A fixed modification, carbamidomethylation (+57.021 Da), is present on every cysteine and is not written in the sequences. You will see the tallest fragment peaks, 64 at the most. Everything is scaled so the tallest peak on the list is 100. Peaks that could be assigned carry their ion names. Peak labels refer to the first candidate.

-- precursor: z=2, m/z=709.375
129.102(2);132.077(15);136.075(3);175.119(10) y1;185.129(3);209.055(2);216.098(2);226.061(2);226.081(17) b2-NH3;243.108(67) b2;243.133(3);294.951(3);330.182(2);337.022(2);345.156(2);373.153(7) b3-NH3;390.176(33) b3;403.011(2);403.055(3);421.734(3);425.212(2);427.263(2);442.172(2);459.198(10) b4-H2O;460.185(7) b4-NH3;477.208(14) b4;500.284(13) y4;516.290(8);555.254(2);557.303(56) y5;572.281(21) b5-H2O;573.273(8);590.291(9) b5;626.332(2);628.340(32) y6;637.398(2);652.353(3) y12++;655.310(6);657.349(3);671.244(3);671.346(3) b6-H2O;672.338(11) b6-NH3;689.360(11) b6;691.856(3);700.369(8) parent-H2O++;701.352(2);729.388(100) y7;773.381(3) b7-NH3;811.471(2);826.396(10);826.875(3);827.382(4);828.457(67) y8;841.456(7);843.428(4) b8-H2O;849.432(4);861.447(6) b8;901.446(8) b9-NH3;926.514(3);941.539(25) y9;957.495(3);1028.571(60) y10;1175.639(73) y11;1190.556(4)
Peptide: NQFSLVTAGPLDR
P(correct): 99%
Not ruled out: none in contention
Bond coverage: 10 of 12 | From protein: Protocadherin gamma-C4 (PCDHGC4, Q9Y5F7)

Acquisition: Taxon: Homo sapiens. For digestion, trypsin was used. Fragmentation was carried out by HCD.